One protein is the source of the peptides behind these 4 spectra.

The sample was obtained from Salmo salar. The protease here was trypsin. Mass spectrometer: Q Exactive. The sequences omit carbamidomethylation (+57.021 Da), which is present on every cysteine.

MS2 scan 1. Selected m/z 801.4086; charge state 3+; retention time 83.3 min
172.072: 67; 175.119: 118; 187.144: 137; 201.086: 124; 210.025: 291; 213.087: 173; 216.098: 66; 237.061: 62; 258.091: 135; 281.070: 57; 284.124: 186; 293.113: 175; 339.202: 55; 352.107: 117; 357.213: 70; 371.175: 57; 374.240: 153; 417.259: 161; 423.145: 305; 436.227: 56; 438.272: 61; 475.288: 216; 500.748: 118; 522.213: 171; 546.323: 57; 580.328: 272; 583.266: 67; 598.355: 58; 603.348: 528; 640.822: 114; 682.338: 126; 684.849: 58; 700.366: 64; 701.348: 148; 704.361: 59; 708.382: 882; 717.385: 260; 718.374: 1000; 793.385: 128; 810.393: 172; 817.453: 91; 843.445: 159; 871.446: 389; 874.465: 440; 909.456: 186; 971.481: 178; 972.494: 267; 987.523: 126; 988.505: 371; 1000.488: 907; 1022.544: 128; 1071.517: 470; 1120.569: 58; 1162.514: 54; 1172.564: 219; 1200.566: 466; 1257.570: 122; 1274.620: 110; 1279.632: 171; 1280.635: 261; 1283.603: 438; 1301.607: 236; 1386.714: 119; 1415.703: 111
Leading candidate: RFLYQYEAETLNGVN[Deamidated]GATNLK, 0.98
Fragment ions:
mz,ion
172.072,NG internal
201.086,EA internal
216.098,TN internal
293.113,YE internal
357.213,y3-NH3+
374.240,y3+
417.259,b3+
436.227,b6++
475.288,y4+
500.748,b7++
546.323,y5+
580.328,b4+
603.348,y6+
700.366,y7-H2O+
701.348,y7-NH3+
708.382,b5+
718.374,y7+
793.385,b13++
843.445,a6+
871.446,b6+
874.465,y9+
971.481,y10-NH3+
972.494,a7+
988.505,y10+
1000.488,b7+
1071.517,b8+
1200.566,b9+
1283.603,b10-H2O+
1301.607,b10+

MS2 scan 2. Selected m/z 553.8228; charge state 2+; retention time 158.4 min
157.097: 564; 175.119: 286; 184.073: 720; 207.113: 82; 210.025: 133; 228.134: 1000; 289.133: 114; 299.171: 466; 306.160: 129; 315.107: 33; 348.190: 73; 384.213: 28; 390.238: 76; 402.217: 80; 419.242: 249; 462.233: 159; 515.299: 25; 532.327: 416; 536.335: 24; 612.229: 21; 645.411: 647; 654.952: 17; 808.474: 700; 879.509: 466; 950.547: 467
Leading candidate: [Carbamyl]-LAAYLILMR, 0.90
Fragment ions:
mz,ion
157.097,b1+
175.119,y1+
228.134,b2+
289.133,y2-NH3+
299.171,b3+
306.160,y2+
348.190,AYL internal
390.238,YLI internal
402.217,y3-NH3+
419.242,y3+
462.233,b4+
515.299,y4-NH3+
532.327,y4+
645.411,y5+
808.474,y6+
879.509,y7+
950.547,y8+

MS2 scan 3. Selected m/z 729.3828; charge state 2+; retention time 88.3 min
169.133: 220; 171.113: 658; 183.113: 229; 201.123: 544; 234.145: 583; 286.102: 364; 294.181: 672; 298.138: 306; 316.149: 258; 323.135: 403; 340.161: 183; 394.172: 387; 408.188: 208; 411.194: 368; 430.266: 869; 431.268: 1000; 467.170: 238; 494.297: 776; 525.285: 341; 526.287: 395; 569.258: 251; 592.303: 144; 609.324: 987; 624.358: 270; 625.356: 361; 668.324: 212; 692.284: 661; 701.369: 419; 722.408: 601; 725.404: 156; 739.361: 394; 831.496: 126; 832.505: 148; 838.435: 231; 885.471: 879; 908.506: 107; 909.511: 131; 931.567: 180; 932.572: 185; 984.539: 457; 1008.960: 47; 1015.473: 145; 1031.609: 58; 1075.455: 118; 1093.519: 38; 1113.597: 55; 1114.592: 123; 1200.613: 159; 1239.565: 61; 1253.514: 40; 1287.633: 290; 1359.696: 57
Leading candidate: VASSEVYLN[Deamidated]SIFK, 0.99
Fragment ions:
mz,ion
171.113,b2+
294.181,y2+
298.138,SEV-H2O internal
316.149,SEV internal
494.297,y4+
592.303,y5-NH3+
609.324,y5+
722.408,y6+
885.471,y7+
984.539,y8+
1200.613,y10+

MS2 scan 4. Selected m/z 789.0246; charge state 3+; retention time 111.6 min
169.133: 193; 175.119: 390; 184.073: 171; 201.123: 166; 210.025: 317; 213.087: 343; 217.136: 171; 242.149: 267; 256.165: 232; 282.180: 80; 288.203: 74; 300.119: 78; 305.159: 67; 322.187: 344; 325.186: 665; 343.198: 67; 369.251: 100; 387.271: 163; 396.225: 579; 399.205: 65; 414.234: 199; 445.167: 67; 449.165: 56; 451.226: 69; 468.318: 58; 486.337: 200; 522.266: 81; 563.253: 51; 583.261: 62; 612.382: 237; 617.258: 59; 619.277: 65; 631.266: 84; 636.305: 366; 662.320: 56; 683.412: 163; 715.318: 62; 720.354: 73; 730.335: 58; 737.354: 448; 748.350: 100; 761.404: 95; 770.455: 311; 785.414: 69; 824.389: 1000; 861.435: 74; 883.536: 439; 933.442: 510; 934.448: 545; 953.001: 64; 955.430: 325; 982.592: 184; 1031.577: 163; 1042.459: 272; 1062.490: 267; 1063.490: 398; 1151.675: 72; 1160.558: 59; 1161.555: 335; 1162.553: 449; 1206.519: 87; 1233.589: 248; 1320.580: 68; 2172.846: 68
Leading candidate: LN[Deamidated]GEFSVISPDYSMSTNAEFR, 0.95
Fragment ions:
mz,ion
175.119,y1+
201.123,a2+
300.119,SPD internal
305.159,y2-NH3+
322.187,y2+
449.165,N[Deamidated]GEF internal
451.226,y3+
522.266,y4+
619.277,y5-NH3+
631.266,b6-H2O+
636.305,y5+
720.354,a7+
730.335,b7-H2O+
737.354,y6+
748.350,b7+
824.389,y7+
861.435,b8+
955.430,y8+
1042.459,y9+

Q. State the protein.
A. Apolipoprotein B-100 (LOC106571178, A0A1S3M854).